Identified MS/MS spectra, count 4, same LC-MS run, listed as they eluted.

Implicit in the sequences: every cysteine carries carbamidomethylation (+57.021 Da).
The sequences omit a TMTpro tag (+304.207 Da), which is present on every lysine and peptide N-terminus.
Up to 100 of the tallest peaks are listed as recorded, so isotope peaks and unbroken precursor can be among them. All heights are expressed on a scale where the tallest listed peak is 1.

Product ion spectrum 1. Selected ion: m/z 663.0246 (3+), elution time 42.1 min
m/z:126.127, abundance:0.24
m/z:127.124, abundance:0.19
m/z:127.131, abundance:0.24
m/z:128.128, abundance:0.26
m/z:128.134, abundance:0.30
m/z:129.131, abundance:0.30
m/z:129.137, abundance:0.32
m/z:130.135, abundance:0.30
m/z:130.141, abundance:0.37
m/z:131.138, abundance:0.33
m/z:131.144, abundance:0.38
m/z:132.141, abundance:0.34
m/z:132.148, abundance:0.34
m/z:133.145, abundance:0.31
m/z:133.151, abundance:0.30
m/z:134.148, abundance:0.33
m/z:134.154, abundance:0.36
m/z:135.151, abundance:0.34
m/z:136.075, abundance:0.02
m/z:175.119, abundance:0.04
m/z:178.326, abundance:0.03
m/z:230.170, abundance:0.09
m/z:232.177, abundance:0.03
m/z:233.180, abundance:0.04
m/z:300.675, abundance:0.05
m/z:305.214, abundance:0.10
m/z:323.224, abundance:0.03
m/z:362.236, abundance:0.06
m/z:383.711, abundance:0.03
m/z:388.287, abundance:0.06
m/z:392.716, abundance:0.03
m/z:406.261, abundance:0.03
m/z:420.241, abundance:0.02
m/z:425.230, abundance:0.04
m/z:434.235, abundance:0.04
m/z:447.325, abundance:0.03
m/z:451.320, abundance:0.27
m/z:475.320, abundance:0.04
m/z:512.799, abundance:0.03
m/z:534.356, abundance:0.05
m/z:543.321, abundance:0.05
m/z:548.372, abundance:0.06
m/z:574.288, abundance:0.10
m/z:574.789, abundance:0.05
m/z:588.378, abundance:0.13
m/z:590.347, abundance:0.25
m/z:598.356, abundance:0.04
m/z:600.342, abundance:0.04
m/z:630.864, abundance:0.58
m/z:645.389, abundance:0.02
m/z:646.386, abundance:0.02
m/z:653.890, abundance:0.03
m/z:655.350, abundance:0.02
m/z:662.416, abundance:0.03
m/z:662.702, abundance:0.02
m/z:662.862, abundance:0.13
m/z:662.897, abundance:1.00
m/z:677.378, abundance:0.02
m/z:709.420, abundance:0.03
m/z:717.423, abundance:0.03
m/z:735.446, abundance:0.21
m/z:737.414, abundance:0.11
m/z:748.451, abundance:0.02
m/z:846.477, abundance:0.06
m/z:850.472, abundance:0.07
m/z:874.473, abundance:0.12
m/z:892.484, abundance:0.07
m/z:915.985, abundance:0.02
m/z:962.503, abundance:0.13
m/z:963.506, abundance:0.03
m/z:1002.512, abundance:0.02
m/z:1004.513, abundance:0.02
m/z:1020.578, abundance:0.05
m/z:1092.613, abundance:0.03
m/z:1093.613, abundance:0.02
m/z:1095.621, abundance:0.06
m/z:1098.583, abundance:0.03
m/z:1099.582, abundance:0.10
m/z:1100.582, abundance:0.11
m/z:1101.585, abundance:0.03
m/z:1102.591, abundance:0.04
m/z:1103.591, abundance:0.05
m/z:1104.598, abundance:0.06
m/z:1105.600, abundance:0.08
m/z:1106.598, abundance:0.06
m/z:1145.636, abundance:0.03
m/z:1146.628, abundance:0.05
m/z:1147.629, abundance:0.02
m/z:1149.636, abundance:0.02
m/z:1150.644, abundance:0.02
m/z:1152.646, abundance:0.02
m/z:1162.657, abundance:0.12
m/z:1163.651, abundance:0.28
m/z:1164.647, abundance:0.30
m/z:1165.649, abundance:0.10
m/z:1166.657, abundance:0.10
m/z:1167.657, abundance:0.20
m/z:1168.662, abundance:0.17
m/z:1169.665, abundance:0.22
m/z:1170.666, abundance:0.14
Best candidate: THGPSTFDLQM[Oxidation]K isolated at M+1
Probability correct: 0.85
Also possible: none of these, probability 0.15
Cleavages seen: 7 of 11
Observed mass: 1986.052 Da (M+1 peak)
Stretches of unproven order: P4-S5, T6-D8, L9-Q10
Matched peaks: 131.144 is reporter ion; 130.141 is reporter ion; 134.154 is reporter ion; 135.151 is reporter ion; 132.148 is reporter ion; 132.141 is reporter ion; 131.138 is reporter ion; 134.148 is reporter ion; 129.137 is reporter ion; 133.145 is reporter ion; 129.131 is reporter ion; 128.134 is reporter ion; 133.151 is reporter ion; 130.135 is reporter ion; 451.320 is y1; 128.128 is reporter ion; 126.127 is reporter ion; 127.131 is reporter ion; 127.124 is reporter ion; 305.214 is whole tag; 574.288 is b8 2+; 534.356 is y2-CH4SO; 574.789 is b8 2+ 13C; 543.321 is b2; 300.675 is b3 2+; 434.235 is b6-H2O 2+; 600.342 is b3; 598.356 is y2; 662.416 is y3-CH4SO; 406.261 is b1; 383.711 is b5-H2O 2+; 392.716 is b5 2+

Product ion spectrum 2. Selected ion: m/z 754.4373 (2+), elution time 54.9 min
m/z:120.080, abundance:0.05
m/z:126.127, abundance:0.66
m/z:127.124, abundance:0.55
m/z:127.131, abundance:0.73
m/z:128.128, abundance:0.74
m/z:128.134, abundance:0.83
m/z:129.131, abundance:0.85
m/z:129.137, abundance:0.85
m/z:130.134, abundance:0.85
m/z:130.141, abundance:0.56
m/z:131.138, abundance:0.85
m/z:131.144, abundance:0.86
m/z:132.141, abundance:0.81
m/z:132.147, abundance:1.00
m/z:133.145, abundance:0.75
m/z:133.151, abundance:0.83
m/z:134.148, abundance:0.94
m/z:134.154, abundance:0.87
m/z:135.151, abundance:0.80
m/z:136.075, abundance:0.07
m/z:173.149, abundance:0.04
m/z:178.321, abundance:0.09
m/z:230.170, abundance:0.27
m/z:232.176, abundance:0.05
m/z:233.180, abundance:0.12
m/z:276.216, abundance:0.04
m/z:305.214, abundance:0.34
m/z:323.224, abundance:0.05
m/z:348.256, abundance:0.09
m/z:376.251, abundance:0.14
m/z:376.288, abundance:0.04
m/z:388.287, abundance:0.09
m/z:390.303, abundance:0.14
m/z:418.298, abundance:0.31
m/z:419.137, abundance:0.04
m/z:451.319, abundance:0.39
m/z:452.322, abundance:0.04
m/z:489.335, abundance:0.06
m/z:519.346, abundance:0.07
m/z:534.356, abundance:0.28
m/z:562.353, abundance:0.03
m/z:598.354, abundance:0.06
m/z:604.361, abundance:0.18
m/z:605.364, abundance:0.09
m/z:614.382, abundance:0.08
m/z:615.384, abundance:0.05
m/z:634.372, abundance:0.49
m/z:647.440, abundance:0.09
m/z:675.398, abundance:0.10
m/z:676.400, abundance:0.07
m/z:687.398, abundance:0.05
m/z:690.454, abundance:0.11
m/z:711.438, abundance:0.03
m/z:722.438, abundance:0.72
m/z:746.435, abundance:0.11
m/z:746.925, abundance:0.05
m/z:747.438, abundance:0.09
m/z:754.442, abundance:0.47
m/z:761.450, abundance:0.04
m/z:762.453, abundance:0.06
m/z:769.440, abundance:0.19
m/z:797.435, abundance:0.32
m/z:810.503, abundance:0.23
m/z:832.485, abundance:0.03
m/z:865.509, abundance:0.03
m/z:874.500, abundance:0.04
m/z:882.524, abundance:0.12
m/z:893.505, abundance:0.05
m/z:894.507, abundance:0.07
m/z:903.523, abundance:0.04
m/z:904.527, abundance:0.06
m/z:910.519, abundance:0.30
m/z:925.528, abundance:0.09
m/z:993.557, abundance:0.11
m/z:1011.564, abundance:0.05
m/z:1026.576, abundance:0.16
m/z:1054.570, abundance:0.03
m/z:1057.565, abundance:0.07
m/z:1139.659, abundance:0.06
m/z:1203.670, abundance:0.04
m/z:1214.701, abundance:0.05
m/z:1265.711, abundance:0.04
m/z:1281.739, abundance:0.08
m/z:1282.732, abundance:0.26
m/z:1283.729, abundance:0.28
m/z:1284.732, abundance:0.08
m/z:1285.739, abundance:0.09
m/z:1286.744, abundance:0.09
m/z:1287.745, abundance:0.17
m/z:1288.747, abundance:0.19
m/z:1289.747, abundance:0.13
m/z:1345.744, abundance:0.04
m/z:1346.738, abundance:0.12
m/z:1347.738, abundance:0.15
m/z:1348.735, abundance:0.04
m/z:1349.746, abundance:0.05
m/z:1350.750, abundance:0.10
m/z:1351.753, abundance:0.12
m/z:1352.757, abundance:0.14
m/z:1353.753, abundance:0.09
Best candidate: LTDYLM[Oxidation]K
Probability correct: 0.99
Cleavages seen: 6 of 6
Observed mass: 1506.860 Da
Stretches of unproven order: none
Matched peaks: 132.147 is reporter ion; 134.148 is reporter ion; 134.154 is reporter ion; 131.144 is reporter ion; 129.137 is reporter ion; 129.131 is reporter ion; 131.138 is reporter ion; 130.134 is reporter ion; 133.151 is reporter ion; 128.134 is reporter ion; 132.141 is reporter ion; 135.151 is reporter ion; 133.145 is reporter ion; 128.128 is reporter ion; 127.131 is reporter ion; 722.438 is parent-CH4SO 2+; 126.127 is reporter ion; 130.141 is reporter ion; 127.124 is reporter ion; 634.372 is b3; 754.442 is parent 2+; 451.319 is y1; 305.214 is whole tag; 797.435 is b4; 418.298 is b1; 910.519 is b5; 534.356 is y2-CH4SO; 810.503 is y4-CH4SO; 769.440 is a4; 1026.576 is y6-CH4SO; 390.303 is a1; 882.524 is a5; 993.557 is b6-CH4SO; 647.440 is y3-CH4SO; 925.528 is y5-CH4SO; 519.346 is b2; 136.075 is immonium Y; 598.354 is y2; 874.500 is y4; 452.322 is y1 13C; 711.438 is y3

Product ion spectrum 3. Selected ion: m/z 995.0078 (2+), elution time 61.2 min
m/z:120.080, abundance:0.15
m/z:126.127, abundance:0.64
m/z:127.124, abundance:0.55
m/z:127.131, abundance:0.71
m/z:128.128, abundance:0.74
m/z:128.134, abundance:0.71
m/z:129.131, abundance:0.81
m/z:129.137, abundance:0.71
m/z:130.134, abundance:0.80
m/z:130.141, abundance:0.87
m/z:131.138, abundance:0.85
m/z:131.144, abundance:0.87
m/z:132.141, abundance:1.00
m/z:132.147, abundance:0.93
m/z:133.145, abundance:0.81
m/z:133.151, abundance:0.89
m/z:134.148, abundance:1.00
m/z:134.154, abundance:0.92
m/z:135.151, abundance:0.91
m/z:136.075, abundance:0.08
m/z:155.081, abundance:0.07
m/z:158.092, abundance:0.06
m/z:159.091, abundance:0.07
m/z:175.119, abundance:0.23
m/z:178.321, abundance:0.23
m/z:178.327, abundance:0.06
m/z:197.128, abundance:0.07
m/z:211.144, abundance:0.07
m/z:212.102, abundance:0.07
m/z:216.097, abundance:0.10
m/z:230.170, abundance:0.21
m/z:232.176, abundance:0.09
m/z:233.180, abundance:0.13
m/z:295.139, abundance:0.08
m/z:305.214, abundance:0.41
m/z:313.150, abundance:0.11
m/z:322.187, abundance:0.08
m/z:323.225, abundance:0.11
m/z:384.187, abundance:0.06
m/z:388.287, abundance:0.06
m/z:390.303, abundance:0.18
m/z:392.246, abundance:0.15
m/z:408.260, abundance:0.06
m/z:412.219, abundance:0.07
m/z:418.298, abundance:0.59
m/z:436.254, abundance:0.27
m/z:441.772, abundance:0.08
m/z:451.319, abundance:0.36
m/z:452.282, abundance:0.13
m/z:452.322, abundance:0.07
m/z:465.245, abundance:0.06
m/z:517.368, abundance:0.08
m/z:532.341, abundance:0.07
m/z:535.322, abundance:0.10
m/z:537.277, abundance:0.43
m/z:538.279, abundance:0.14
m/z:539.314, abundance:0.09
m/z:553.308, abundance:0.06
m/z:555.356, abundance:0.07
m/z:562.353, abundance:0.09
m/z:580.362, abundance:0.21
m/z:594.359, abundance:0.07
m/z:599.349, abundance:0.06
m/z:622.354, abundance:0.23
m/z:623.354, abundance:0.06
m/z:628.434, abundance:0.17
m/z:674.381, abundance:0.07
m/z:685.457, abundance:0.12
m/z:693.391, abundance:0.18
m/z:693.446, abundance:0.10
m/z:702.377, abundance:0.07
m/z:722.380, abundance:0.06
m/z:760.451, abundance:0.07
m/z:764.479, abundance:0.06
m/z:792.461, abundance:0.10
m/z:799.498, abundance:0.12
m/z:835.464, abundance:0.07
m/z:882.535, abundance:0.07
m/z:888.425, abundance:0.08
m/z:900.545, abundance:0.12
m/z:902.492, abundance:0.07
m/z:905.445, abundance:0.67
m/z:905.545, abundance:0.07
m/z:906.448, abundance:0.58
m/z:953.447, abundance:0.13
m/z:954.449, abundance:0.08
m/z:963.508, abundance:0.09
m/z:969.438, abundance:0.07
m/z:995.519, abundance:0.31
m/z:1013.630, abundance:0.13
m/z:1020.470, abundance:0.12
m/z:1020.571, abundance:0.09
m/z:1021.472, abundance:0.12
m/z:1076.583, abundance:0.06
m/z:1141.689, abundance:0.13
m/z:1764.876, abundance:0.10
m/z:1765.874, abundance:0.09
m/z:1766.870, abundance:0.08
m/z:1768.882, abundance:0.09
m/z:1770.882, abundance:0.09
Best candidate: MVSAVLN[Deamidated]GM[Oxidation]LDQSFR
Probability correct: 0.90
Cleavages seen: 10 of 14
Observed mass: 1988.001 Da
Stretches of unproven order: G8-D11, Q12-S13
Matched peaks: 134.148 is reporter ion; 132.141 is reporter ion; 132.147 is reporter ion; 134.154 is reporter ion; 135.151 is reporter ion; 133.151 is reporter ion; 131.144 is reporter ion; 130.141 is reporter ion; 131.138 is reporter ion; 133.145 is reporter ion; 129.131 is reporter ion; 130.134 is reporter ion; 128.128 is reporter ion; 128.134 is reporter ion; 129.137 is reporter ion; 127.131 is reporter ion; 905.445 is y8-CH4SO; 126.127 is reporter ion; 906.448 is y8-CH4SO 13C; 127.124 is reporter ion; 537.277 is y4; 305.214 is whole tag; 436.254 is b1; 175.119 is y1; 622.354 is b3; 693.391 is b4; 120.080 is immonium F; 538.279 is y4 13C; 1020.470 is y9-CH4SO; 1021.472 is y9-CH4SO 13C; 535.322 is b2; 792.461 is b5; 1020.571 is b7; 322.187 is y2; 969.438 is y8; 905.545 is b6; 594.359 is a3; 158.092 is y1-NH3; 408.260 is a1; 623.354 is b3 13C

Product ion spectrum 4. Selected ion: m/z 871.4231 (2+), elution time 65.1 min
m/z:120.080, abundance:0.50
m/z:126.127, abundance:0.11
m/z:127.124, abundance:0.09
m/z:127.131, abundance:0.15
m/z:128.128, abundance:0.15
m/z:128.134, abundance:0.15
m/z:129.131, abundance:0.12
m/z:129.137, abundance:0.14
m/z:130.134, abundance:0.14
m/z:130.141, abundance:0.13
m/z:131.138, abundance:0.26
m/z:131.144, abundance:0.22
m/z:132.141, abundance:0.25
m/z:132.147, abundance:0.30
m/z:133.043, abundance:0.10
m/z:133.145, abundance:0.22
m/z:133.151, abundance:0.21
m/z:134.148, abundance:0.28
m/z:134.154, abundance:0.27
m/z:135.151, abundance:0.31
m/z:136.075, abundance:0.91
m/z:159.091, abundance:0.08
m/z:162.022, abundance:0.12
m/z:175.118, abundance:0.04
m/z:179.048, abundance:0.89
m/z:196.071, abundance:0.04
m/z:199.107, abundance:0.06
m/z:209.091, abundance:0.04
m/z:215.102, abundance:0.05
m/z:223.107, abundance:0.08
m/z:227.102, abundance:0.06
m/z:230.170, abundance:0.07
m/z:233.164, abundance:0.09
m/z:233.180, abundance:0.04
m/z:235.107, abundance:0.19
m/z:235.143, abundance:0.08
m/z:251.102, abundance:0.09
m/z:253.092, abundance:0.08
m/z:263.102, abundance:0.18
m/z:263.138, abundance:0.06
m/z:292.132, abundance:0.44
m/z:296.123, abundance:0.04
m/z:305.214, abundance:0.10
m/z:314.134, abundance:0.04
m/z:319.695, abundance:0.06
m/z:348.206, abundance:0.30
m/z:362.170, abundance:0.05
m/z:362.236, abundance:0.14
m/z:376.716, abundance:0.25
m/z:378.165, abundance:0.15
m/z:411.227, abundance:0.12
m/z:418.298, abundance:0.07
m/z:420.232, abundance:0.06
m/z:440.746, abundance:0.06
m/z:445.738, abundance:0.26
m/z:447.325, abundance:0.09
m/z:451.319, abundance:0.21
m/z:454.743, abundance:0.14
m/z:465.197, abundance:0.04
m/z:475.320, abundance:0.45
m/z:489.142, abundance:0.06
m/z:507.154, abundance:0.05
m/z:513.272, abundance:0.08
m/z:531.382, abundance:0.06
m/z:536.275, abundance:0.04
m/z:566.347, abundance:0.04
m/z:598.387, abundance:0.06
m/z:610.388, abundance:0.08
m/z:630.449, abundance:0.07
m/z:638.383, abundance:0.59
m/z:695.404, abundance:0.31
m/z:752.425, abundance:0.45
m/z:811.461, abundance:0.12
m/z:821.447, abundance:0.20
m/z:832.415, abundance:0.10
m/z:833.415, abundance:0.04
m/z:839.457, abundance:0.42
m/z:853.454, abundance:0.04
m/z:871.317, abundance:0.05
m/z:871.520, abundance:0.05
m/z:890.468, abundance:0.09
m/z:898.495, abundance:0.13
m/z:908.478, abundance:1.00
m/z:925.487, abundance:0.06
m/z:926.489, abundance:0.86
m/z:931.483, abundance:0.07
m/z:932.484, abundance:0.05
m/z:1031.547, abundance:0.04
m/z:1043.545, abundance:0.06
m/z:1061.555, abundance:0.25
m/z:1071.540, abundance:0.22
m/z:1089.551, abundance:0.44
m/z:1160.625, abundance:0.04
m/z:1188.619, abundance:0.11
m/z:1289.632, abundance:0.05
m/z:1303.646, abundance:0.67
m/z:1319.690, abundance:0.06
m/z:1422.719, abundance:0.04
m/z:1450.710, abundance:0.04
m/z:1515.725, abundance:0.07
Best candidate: GLYGGSSYVDFLC
Probability correct: 0.99
Cleavages seen: 12 of 12
Observed mass: 1740.832 Da
Stretches of unproven order: none
Matched peaks: 908.478 is b7-H2O; 136.075 is immonium Y; 179.048 is y1; 926.489 is b7; 1303.646 is b10; 638.383 is b3; 120.080 is immonium F; 475.320 is b2; 752.425 is b5; 292.132 is y2; 1089.551 is b8; 839.457 is b6; 695.404 is b4; 135.151 is reporter ion; 132.147 is reporter ion; 134.148 is reporter ion; 134.154 is reporter ion; 131.138 is reporter ion; 1061.555 is a8; 132.141 is reporter ion; 133.145 is reporter ion; 1071.540 is b8-H2O; 131.144 is reporter ion; 133.151 is reporter ion; 821.447 is b6-H2O; 235.107 is internal DF-CO; 263.102 is internal DF; 128.134 is reporter ion; 128.128 is reporter ion; 378.165 is internal YVD; 127.131 is reporter ion; 362.236 is b1; 129.137 is reporter ion; 130.134 is reporter ion; 898.495 is a7; 130.141 is reporter ion; 129.131 is reporter ion; 811.461 is a6; 1188.619 is b9; 126.127 is reporter ion; 305.214 is whole tag; 133.043 is immonium C(cam); 127.124 is reporter ion; 447.325 is a2; 251.102 is internal SY; 223.107 is internal SY-CO; 235.143 is internal YV-CO; 610.388 is a3; 263.138 is internal YV; 362.170 is internal VDF; 215.102 is internal VD; 1422.719 is a11; 465.197 is internal SYVD; 1450.710 is b11; 1160.625 is a9

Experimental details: Organism of origin: Homo sapiens. The study tests whether the multi-kinase inhibitor Regorafenib acts through DHODH inhibition in neuroblastoma. Proteomes of SK-N-BE(2)C cells treated with Regorafenib or DMSO were compared with DHODH shRNA knockdown and LacZ control cells, three biological replicates each. All samples were multiplexed in one TMTpro 18-plex set and fractionated. Cells lysed in SDC/SLS phase-transfer buffer, reduced, alkylated, Lys-C/trypsin digested, TMTpro 18-plex labelled, pooled, high-pH reversed-phase fractionated into 8 fractions; nano-LC C18 50 min gradient, Orbitrap Fusion Lumos DDA HCD MS2. The sample: strain: SK-N-BE(2)C; material: cells; medium: DMEM with 10% fetal bovine serum; mixed conditions: Regorafenib vs DMSO vehicle, DHODH shRNA knockdown vs LacZ control; fraction: fraction 7. Enzyme: trypsin. Spectra were recorded on Orbitrap Fusion Lumos using HCD fragmentation.